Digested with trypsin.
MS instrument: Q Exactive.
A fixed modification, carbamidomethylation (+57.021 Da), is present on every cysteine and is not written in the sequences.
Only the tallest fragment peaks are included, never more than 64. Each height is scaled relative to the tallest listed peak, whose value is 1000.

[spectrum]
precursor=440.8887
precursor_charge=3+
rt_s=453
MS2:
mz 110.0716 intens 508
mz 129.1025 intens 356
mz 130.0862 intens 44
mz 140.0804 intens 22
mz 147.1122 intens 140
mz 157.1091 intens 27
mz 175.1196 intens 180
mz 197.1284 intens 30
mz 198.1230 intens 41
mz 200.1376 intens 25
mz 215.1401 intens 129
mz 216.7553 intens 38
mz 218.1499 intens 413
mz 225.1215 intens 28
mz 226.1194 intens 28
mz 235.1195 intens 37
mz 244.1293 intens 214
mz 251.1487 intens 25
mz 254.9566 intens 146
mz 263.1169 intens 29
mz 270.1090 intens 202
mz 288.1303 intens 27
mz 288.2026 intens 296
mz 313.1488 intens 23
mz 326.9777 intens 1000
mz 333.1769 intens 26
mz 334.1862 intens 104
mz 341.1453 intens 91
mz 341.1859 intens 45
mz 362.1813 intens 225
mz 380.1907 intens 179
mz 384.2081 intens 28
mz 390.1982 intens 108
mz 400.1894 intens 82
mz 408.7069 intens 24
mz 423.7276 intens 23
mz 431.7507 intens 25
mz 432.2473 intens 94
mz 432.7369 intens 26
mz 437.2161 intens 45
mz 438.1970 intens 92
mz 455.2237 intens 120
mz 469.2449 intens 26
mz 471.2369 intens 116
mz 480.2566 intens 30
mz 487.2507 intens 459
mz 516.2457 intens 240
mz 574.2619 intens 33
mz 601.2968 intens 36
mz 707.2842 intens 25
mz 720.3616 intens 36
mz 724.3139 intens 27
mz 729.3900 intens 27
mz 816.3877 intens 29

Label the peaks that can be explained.
y1 at 147.1122; y2 at 218.1499; y3 at 333.1769; y4 at 390.1982; y5 at 487.2507; y5^2 at 244.1293; y6 at 601.2968; y7 at 729.3900; y9^2 at 471.2369; b3 at 380.1907; b6 at 720.3616; y1-18 at 129.1025; y1-17 at 130.0862; y2-18 at 200.1376; y5-18 at 469.2449; b2-18 at 225.1215; b3-18 at 362.1813; b5-18 at 574.2619; b7-18^2 at 408.7069; a2 at 215.1401; internal-HP at 235.1195; internal-LH at 251.1487; internal-PGD at 270.1090; internal-PGDA at 341.1453; internal-PDKN at 455.2237; immonium H at 110.0716

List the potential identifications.
  ELHPDKNPGDAK: 99%

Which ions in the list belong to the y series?
y1, y2, y3, y4, y5, y6, y7 and y9.

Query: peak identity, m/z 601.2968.
The m/z 601.2968 peak is y6, meaning the last 6 residues (NPGDAK), charge 1+.

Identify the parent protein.
Chaperone protein DnaJ (dnaJ, Q0RBC2), residues 36 to 47.

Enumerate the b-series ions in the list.
b3 and b6.